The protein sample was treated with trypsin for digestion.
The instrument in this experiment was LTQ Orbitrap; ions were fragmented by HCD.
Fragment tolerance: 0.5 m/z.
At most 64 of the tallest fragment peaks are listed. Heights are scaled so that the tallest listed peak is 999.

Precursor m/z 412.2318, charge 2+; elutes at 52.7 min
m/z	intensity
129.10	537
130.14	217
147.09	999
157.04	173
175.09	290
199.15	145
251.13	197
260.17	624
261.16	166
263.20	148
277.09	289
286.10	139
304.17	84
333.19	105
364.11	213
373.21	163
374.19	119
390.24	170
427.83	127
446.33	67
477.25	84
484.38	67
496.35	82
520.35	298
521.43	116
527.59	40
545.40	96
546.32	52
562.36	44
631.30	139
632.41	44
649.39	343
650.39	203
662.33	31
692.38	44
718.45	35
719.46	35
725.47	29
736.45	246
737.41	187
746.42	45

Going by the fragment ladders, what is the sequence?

The precursor at m/z 412.2318, charge 2+, has a neutral mass of 822.449 Da.

y ladder as read from the C-terminus, with water plus a proton (19.018) as the base:
y2 260.17: +241.15 = a gap consistent with K/Q + L/I
y3 373.21: +113.04 = L/I
y4 520.35: +147.14 = F
y5 649.39: +129.04 = E
y6 736.45: +87.06 = S
Last y ion to MH+: 87.01 = S

Beginning at a proton (1.007), read the b ions from the N-terminus:
b2 175.09: +174.08 = possibly S + S
b3 304.17: +129.08 = E

Together the steps give SSEFL<gap 241.15>, with each open stretch written as its mass. Any L could be I.

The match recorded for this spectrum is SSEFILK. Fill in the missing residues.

- LK: calculated 241.179, observed 241.15
The whole peptide comes to 822.449 Da, against 822.449 measured.

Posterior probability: 0.99
Fragment matches:
129.10: y1-H2O
147.09: y1 or a2
157.04: b2-H2O
175.09: b2
260.17: y2
286.10: b3-H2O
304.17: b3
373.21: y3
520.35: y4
521.43: y4 isotope
649.39: y5
718.45: y6-H2O
719.46: y6-NH3
736.45: y6